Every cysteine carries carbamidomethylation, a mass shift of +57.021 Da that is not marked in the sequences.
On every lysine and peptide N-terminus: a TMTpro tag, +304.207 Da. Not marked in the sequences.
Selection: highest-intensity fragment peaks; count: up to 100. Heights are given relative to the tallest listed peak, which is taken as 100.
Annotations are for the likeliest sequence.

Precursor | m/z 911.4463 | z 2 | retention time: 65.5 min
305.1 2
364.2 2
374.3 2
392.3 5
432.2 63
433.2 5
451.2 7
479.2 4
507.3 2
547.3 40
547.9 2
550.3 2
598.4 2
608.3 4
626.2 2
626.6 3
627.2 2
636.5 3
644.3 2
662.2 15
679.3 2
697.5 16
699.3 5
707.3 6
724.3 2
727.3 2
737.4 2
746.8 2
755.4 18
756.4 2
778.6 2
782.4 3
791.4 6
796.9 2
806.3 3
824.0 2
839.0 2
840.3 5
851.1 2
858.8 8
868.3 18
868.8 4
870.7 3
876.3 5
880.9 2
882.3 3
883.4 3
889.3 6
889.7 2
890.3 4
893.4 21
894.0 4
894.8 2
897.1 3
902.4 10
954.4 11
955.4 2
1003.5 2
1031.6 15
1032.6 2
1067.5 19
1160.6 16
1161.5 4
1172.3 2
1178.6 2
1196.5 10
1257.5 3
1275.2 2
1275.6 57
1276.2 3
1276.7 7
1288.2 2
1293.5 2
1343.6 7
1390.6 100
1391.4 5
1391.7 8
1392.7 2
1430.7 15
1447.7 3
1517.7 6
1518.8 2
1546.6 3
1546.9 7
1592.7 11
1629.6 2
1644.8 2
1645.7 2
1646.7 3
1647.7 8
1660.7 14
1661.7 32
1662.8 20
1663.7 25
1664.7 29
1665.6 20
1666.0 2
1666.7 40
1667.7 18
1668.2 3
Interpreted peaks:
mz,ion
432.2,y(4)
547.3,y(5) +D
662.2,y(6) +D
791.4,y(7) +E
954.4,y(8) +Y
1067.5,y(9) +L
1196.5,y(10) +E
1343.6,y(11) +F
1430.7,y(12) +S
392.3,b(1) +S
479.2,b(2) +S
755.4,b(4) +FE
868.3,b(5) +L
1031.6,b(6) +Y
1160.6,b(7) +E
1275.6,b(8) +D
1390.6,b(9) +D
1447.7,b(10) +G
1546.6,b(11) +V
1647.7,b(12) +T
644.3,y(6)-H2O
1178.6,y(10)-H2O
608.3,b(3)-H2O
737.4,b(4)-H2O
451.2,a(2)
598.4,a(3)
1003.5,a(6)
902.4,precursor-H2O^2+
433.2,y(4) isotope
756.4,b(4) isotope
955.4,y(8) isotope
1032.6,b(6) isotope
1161.5,b(7) isotope
Potential peptides:
- SSFELYEDDGVTR, 99%
Chemical formula: C73[13C]7H121N17[15N]2O29
Calculated monoisotopic mass: 1820.8753 Da
Error: +1.5 ppm
Cleavages seen: 12 of 12
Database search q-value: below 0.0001
Protein: Maltodextrin glucosidase (KY5_1495c, A0A291Q4T6)
Protein's organism: Streptomyces formicae
Observed mass: 1820.878 Da
Stretches of unproven order: none

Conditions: Organism(s): Streptomyces formicae. Sample conditions: material: whole-cell biomass; medium: SFM agar; time: 5 days growth. The proteins had been digested by trypsin. Run on Orbitrap Eclipse, fragmented with CID. Expect fragment mass errors of up to 0.5 m/z.